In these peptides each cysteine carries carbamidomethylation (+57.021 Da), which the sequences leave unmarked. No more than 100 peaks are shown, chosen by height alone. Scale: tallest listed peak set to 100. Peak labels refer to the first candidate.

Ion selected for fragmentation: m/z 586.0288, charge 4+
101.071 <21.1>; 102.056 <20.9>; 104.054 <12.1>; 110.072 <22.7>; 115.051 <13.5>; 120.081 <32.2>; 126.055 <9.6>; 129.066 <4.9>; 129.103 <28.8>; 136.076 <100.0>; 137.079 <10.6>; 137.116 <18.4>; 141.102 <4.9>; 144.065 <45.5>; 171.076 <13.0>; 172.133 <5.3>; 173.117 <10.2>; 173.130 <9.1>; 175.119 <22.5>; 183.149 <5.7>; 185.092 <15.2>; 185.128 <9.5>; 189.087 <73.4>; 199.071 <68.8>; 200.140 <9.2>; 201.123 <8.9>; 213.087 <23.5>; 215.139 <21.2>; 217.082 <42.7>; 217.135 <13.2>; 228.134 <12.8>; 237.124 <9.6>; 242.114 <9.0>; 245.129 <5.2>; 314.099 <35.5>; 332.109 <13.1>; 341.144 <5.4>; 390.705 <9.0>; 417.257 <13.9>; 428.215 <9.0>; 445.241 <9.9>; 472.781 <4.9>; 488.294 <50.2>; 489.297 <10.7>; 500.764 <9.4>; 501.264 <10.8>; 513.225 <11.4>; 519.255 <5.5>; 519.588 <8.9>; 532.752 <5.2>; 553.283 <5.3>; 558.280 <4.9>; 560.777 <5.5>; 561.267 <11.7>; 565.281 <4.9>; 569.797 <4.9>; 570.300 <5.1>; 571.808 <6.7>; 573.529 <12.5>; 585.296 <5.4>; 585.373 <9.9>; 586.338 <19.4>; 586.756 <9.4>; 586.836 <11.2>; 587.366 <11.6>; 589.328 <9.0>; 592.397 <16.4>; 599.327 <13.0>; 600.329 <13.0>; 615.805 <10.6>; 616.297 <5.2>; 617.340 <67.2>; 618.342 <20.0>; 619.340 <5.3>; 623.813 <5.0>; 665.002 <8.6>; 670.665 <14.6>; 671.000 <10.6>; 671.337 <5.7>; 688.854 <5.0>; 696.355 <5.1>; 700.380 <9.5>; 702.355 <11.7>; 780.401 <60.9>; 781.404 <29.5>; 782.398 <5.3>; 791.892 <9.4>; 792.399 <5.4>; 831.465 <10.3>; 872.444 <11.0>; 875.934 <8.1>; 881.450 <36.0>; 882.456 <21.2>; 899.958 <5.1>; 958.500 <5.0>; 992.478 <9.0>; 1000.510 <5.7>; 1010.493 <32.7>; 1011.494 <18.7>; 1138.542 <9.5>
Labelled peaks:
mz,ion
417.257,y3
488.294,y4
617.340,y5
780.401,y6
390.705,y6^2
881.450,y7
1010.493,y8
1138.542,y9
791.892,y13^2
670.665,y17^3
217.082,b2
332.109,b3
115.051,y1-H2O
599.327,y5-H2O
992.478,y8-H2O
560.777,y9-H2O^2
561.267,y9-NH3^2
199.071,b2-H2O
314.099,b3-H2O
189.087,a2
173.130,internal SL-CO
185.092,internal DP-CO
200.140,internal AK
201.123,internal SL
213.087,internal DP
217.135,internal PF-CO
245.129,internal PF
428.215,internal PDSK
445.241,internal PFSL
101.071,imm Q
102.056,imm E
120.081,imm F
136.076,imm Y
137.079,imm Y iso1
489.297,y4 iso1
618.342,y5 iso1
619.340,y5 iso2
671.000,y17^3 iso1
671.337,y17^3 iso2
781.404,y6 iso1
792.399,y13^2 iso1
882.456,y7 iso1
1011.494,y8 iso1
Leading candidate: DTDPDSKPFSLQETYEAKRN
Confidence: secure
Lower-ranked matches: n/a
Modifications: none
Molecular formula: C100H153N27O38
Calculated mass: 2340.0870 Da
Error: -0.4 ppm
Intensity explained: 63%
Bond coverage: 10 of 19
Order not shown by the fragments: D1-T2, P4-K7, P8-L11, K18-N20

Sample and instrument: The sample originates from Homo sapiens. The sample: strain: Jurkat; extract: K-GG peptide immunoprecipitation; method: SILAC triple labelling (light/medium/heavy), basic reversed-phase fractionation; fraction: basic reversed-phase fraction 8. The fragmentation method was HCD.